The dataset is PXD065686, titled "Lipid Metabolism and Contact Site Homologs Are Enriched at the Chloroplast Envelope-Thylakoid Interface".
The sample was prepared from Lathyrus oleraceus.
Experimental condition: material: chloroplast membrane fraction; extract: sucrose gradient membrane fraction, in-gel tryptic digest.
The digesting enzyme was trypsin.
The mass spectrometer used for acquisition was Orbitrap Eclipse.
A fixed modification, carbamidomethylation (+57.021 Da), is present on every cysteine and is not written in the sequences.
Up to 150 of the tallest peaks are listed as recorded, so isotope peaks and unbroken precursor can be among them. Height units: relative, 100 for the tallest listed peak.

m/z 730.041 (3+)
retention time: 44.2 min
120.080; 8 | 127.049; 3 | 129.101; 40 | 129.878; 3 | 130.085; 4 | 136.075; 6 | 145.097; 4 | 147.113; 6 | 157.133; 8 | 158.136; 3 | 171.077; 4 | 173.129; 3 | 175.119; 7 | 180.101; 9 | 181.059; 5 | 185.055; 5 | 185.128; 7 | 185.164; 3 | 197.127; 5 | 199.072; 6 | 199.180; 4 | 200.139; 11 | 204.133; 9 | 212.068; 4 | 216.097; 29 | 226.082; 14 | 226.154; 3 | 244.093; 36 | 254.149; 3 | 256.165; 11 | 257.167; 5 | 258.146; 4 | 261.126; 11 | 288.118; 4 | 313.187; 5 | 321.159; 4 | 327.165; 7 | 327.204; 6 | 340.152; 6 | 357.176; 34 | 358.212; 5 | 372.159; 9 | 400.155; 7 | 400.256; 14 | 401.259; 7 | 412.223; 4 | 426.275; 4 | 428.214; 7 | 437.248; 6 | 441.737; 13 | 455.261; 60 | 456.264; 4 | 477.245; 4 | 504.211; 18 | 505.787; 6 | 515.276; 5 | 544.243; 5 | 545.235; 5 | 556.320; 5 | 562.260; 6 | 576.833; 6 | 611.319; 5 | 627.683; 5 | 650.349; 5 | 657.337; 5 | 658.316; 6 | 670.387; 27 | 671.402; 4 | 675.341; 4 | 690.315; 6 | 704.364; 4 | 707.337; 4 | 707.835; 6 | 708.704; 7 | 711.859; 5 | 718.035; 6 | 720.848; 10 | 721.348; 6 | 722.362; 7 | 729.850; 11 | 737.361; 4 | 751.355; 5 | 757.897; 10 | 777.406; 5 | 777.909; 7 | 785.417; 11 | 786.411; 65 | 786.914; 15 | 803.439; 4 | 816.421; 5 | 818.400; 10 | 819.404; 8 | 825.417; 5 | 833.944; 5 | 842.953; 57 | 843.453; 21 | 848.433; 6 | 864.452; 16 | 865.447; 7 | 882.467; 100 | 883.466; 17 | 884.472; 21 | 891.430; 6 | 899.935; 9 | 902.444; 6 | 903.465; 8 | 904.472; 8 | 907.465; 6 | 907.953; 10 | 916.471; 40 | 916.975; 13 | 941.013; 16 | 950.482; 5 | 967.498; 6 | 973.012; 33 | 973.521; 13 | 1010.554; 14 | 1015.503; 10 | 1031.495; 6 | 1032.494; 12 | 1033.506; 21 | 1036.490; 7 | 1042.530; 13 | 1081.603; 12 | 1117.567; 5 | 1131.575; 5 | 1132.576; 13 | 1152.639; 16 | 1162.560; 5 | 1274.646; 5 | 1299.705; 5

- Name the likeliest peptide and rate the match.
  1. NELM(ox)LGNTFAAKPN(deam)SKPPNK, very high, 99%

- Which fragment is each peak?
  imm. F = 120.080; y1-H2O = 129.101; y1-NH3 = 130.085; y1 = 147.113; internal-AK = 200.139; a2 = 216.097; b2-H2O = 226.082; internal-KP = 226.154; b2 = 244.093; internal-LM(ox) = 261.126; internal-SKP = 313.187; b3-NH3 = 340.152; b3 = 357.176; y3 = 358.212; internal-KPN(deam)S = 428.214; y4-H2O = 437.248; y8^2 = 441.737; y4 = 455.261; y4 isotope = 456.264; b4 = 504.211; y9^2 = 505.787; y17^3 = 611.319; y12^2 = 650.349; y6 = 670.387; p-CH4SO^3 = 708.704; b14-NH3^2 = 751.355; y14^2 = 757.897; y15-H2O^2 = 777.406; y15-H2O^2 isotope = 777.909; y7 = 785.417; y15^2 = 786.411; y15^2 isotope = 786.914; y16-H2O^2 = 833.944; y16^2 = 842.953; y16^2 isotope = 843.453; y8-H2O = 864.452; y8 = 882.467; y8 isotope = 883.466; y17-CH4SO^2 = 884.472; y17-H2O^2 = 907.465; y17-NH3^2 = 907.953; y17^2 = 916.471; y17^2 isotope = 916.975; y18-CH4SO^2 = 941.013; y18^2 = 973.012; y18^2 isotope = 973.521; y9 = 1010.554; y10 = 1081.603; y11 = 1152.639; y12 = 1299.705